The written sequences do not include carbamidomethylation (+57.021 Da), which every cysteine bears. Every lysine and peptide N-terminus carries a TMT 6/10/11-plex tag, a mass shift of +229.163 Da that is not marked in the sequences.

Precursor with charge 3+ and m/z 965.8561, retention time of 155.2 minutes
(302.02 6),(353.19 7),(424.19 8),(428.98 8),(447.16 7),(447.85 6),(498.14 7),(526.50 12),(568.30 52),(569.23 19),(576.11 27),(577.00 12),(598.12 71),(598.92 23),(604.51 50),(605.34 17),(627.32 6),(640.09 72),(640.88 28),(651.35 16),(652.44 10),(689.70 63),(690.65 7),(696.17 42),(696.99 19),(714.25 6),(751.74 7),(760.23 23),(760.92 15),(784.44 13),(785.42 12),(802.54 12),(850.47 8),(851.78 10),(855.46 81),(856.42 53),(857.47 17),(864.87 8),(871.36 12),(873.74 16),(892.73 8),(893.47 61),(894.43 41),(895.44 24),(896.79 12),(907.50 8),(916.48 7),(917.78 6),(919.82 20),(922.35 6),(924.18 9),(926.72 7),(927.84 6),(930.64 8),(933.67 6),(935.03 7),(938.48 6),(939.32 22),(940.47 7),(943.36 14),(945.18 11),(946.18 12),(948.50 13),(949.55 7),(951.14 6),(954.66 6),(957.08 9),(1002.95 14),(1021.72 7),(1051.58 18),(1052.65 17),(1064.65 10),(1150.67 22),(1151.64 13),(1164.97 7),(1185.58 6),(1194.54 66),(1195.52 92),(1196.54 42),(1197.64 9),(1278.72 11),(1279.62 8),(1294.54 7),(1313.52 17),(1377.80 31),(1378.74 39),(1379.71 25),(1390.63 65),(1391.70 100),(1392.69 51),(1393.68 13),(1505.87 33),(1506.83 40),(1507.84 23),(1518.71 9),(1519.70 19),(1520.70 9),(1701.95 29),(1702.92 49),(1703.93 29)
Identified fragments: 568.30 is y5; 893.47 is y8 +PPM; 447.16 is y8++; 1194.54 is y11 +PGM[+15.9949]; 1390.63 is y13 +PV; 1518.71 is y14 +Q; 760.23 is y14++; 873.74 is y17++ +GAV; 784.44 is b7; 855.46 is b8 +A; 1051.58 is b10 +PV; 1150.67 is b11 +V; 604.51 is b12++ +G; 1278.72 is b13 +A; 640.09 is b13++; 1377.80 is b14 +V; 689.70 is b14++; 1505.87 is b15 +Q; 1701.95 is b17 +PV; 851.78 is b17++; 569.23 is y5 iso1; 856.42 is b8 iso1; 894.43 is y8 iso1; 1151.64 is b11 iso1; 1279.62 is b13 iso1
Best candidate: AVQGGAAAPVVGAVQPVPGM[+15.9949]PPMPQAPR
ID confidence: 85%
Runners-up: anything else (prob. 15%)
Mods: oxidation on M20
Cleavages seen: 11 of 27
Taxon: Mus musculus
Measured neutral mass: 2894.546 Da
Residues the ladder does not order: A1-A7, P9-V10, P16-V17, P18-M20, P21-M23, P24-R28

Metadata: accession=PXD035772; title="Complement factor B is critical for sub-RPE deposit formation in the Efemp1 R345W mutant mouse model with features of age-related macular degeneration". Sample species: Mus musculus. The protease used was trypsin. Spectra were recorded on Orbitrap Fusion Lumos using CID fragmentation. Fragment tolerance: 0.5 m/z.